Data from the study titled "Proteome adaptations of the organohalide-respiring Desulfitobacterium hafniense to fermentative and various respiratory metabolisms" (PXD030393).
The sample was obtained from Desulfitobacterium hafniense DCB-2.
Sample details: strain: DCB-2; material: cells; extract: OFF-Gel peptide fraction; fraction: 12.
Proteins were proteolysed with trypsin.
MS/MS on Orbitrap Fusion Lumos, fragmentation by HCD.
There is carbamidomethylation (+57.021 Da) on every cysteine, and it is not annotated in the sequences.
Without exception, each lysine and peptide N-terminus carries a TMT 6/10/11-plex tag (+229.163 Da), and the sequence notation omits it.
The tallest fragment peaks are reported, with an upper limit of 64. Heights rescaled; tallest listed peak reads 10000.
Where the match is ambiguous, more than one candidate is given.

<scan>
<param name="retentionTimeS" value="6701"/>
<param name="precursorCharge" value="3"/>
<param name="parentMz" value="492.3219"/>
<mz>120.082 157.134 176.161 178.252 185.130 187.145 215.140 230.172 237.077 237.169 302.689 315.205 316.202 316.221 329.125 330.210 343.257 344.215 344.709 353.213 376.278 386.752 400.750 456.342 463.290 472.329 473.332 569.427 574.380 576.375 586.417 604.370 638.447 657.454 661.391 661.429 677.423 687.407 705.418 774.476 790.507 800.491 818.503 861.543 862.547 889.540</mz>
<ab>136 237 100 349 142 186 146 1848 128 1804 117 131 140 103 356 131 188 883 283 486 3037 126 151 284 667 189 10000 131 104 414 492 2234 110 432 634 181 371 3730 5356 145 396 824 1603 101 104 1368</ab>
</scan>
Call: NFLTIALPK (99%)
Modifications: only the fixed ones
Error: +7.7 ppm
Protein: ATP phosphoribosyltransferase (hisG, B8FP18)
Residues: 4-12
Protein's organism: Desulfitobacterium hafniense
Observed mass: 1473.944 Da
Interpreted peaks: y1 376.28; y2 473.33; y2(2+) 237.17; y3 586.42; y4 657.45; b1 344.22; b3 604.37; b4 705.42; b5 818.50; b6 889.54; b4-H2O 687.41; b5-H2O 800.49; a1 316.22; a2 463.29; a3 576.38; a4 677.42; a5 790.51; a6 861.54; internal IA-CO 157.13; internal IA 185.13; internal LT-CO 187.15; internal LT 215.14; immonium F 120.08; intact tag 230.17; a6+i 862.55